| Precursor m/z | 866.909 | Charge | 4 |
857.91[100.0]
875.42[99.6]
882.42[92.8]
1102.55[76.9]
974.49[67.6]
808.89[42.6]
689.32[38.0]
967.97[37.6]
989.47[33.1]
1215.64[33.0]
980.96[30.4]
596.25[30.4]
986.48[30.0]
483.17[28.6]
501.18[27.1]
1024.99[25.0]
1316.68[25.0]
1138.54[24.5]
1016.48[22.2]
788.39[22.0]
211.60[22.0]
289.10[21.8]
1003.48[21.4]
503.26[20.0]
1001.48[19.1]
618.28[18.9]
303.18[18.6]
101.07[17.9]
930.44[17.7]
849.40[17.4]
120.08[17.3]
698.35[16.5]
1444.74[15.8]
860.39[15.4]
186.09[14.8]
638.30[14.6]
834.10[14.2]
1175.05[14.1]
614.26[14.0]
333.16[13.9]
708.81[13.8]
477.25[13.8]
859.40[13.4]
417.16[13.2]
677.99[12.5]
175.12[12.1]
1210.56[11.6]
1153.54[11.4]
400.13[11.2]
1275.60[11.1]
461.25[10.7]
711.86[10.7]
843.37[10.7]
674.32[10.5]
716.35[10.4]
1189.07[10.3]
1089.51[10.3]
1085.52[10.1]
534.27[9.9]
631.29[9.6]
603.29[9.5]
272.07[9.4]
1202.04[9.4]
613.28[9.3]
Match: FGQGVDNAAGQAGNEAGR[Deamidated]FGQGVHHAAGQAGNEAGR
Confidence in the match: 50%
Next best: FGQGVDNAAGQAGNEAGRFGQ[Deamidated]GVHHAAGQAGNEAGR [35%]; FGQGVDNAAGQAGNEAGRFGQGVHHAAGQAGNEAGR isolated at M+1 [5%]
Fragment ions under the best match: [(101.07, "immonium Q"), (120.08, "immonium F"), (175.12, "y(1)"), (303.18, "y(3)"), (333.16, "b(3)"), (603.29, "y(6)"), (638.30, "y(13)^2"), (674.32, "y(7)"), (716.35, "y(15)^2"), (808.89, "y(17)^2"), (843.37, "b(9)-NH3"), (859.40, "y(9)"), (860.39, "b(9)"), (882.42, "y(18)^2"), (930.44, "y(10)"), (980.96, "y(20)-NH3^2"), (989.47, "y(20)^2"), (1001.48, "y(11)"), (1016.48, "y(21)-NH3^2"), (1024.99, "y(21)^2"), (1089.51, "y(22)^2"), (1138.54, "y(12)"), (1175.05, "y(24)^2"), (1202.04, "y(25)-NH3^2"), (1210.56, "y(25)^2"), (1275.60, "y(13)")]

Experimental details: This sample is of Homo sapiens origin. The peptides result from digestion with trypsin. Fragmentation method: HCD.